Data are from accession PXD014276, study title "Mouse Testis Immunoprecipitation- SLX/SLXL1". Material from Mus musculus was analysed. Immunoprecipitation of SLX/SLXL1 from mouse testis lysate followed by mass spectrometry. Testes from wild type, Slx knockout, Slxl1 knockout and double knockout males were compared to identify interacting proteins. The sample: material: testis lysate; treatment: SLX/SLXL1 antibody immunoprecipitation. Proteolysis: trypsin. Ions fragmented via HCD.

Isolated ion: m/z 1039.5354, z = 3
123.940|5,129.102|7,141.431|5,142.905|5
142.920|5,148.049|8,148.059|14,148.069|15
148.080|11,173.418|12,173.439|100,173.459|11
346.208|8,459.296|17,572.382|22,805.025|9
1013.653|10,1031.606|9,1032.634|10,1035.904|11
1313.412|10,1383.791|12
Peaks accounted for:
129.102 y1-H2O
346.208 y3
459.296 y4
572.382 y5
1383.791 y12
Possible identities: {"LSDSTAGADSLLDISSEADQQDLLVLLQAK": "60%"}
Measured neutral mass: 3115.584 Da